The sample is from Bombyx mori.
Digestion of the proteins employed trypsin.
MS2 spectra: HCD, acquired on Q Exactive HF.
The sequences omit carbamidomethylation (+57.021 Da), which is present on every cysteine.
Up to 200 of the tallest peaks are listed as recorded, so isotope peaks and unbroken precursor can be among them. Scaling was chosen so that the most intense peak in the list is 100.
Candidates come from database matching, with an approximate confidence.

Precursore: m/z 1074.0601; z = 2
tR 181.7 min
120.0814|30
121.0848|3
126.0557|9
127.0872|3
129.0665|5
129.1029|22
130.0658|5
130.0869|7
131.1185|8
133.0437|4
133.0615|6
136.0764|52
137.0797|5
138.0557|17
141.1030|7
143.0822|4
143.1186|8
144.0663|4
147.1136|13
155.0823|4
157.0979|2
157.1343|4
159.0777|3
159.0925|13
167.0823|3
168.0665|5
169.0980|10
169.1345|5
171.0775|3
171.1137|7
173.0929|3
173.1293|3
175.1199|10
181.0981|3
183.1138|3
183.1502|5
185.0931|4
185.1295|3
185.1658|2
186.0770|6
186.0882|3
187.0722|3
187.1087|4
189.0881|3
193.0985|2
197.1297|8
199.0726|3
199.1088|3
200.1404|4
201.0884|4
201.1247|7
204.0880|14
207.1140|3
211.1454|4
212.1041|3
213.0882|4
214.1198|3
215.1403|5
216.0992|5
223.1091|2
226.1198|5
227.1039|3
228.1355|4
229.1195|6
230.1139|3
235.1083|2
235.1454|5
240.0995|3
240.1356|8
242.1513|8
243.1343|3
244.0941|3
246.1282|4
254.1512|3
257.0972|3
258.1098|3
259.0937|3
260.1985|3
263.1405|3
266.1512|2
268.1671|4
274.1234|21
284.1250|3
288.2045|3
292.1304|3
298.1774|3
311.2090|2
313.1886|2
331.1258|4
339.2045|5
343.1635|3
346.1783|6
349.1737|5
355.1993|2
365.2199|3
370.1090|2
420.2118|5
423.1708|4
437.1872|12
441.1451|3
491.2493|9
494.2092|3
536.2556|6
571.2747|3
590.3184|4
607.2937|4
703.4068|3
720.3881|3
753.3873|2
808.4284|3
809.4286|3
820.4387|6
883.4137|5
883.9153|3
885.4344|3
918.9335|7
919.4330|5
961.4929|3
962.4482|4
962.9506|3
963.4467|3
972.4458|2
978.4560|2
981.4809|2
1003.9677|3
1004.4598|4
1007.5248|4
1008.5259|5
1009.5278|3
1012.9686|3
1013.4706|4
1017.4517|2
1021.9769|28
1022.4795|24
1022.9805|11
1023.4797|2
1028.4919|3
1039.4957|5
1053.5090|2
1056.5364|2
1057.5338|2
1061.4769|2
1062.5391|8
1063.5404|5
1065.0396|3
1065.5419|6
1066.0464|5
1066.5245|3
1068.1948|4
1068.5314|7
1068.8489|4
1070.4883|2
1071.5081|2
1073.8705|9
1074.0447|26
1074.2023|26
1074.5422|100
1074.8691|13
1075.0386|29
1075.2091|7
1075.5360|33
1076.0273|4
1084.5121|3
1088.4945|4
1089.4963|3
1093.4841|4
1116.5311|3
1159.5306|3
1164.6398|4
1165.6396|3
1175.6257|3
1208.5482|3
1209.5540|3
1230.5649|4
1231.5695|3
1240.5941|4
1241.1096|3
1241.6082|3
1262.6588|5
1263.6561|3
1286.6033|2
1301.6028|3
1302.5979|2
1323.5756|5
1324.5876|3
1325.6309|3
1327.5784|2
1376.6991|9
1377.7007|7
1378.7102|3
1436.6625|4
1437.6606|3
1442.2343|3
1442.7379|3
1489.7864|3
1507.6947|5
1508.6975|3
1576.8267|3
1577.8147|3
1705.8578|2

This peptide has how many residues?
Length: 21 residues.

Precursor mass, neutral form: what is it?
Multiplying (m/z − 1.00728) by 2 gives a neutral mass of 2146.106 Da.

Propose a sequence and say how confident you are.
1. VAAAEESINSITEELVAASDK - 99%

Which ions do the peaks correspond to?
147.1136 -> y1 | 349.1737 -> y3 | 420.2118 -> y4 | 491.2493 -> y5 | 590.3184 -> y6 | 703.4068 -> y7 | 961.4929 -> y9 | 1062.5391 -> y10 | 1175.6257 -> y11 | 1262.6588 -> y12 | 1376.6991 -> y13 | 1489.7864 -> y14 | 1576.8267 -> y15 | 1705.8578 -> y16 | 171.1137 -> b2 | 242.1513 -> b3 | 313.1886 -> b4 | 571.2747 -> b6 | 885.4344 -> b9 | 129.1029 -> y1-H2O | 130.0869 -> y1-NH3 | 753.3873 -> b8-H2O | 1068.5314 -> b11-NH3 | 143.1186 -> a2 | 1065.0396 -> parent-H2O^2 | 1065.5419 -> parent-NH3^2 | 1074.0447 -> parent^2 | 1063.5404 -> y10 isotope | 1066.0464 -> parent-NH3^2 isotope | 1263.6561 -> y12 isotope | 1377.7007 -> y13 isotope | 1378.7102 -> y13 2nd isotope

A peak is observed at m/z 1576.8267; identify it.
m/z 1576.8267 corresponds to y15, i.e. the last 15 residues (SINSITEELVAASDK), charge 1+.